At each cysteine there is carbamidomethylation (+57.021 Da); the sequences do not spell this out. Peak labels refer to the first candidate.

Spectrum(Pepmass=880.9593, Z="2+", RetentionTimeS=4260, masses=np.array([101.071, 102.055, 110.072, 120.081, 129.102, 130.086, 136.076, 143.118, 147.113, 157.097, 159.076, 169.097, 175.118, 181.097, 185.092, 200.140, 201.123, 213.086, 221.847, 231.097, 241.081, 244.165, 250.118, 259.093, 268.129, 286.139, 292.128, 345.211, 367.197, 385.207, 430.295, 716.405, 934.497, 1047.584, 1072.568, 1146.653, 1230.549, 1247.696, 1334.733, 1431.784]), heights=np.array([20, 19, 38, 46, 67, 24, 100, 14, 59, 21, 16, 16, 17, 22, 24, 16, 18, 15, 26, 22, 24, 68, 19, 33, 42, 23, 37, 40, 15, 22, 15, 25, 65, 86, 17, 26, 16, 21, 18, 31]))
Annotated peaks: [(101.071, "immonium Q"), (102.055, "a1"), (120.081, "immonium F"), (129.102, "y1-H2O"), (130.086, "y1-NH3"), (147.113, "y1"), (157.097, "internal PS-CO"), (169.097, "internal AP"), (185.092, "internal PS"), (201.123, "internal TV"), (231.097, "a2"), (241.081, "b2-H2O"), (244.165, "y2"), (259.093, "b2"), (268.129, "internal PST-H2O"), (286.139, "internal PST"), (345.211, "y3"), (385.207, "internal PSTV"), (934.497, "y8"), (1047.584, "y9"), (1146.653, "y10"), (1247.696, "y11"), (1334.733, "y12"), (1431.784, "y13")]
Top hit: EEAPSTVLSQNLFTPK [99%]
Monoisotopic mass: 1759.8992 Da
Error: +2.7 ppm
Protein's organism: Homo sapiens

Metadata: Sample organism: Homo sapiens. Recorded for this sample: material: liver tissue; method: LC-MS/MS, Q Exactive HF. The experiment used HCD for fragmentation.